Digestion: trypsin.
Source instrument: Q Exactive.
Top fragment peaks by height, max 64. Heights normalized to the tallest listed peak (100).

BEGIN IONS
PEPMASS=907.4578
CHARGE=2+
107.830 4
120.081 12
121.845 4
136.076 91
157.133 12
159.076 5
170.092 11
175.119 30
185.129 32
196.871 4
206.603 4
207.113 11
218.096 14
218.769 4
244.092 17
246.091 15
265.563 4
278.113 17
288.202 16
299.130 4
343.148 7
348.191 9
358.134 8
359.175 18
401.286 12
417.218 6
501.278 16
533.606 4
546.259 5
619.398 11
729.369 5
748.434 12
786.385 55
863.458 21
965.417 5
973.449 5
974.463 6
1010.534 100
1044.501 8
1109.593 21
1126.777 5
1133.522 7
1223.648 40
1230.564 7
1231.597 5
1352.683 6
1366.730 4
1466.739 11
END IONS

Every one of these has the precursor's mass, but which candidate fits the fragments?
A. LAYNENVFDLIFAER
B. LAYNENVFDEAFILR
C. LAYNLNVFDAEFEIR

B, LAYNENVFDEAFILR.

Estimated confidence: 0.99
Peak identities:
120.081	immonium F
136.076	immonium Y
157.133	a2
175.119	y1
185.129	b2
244.092	NE internal
278.113	YN internal
288.202	y2
348.191	b3
358.134	NEN internal
401.286	y3
619.398	y5
748.434	y6
786.385	b7-H2O
863.458	y7
1010.534	y8
1109.593	y9
1223.648	y10
1352.683	y11
1466.739	y12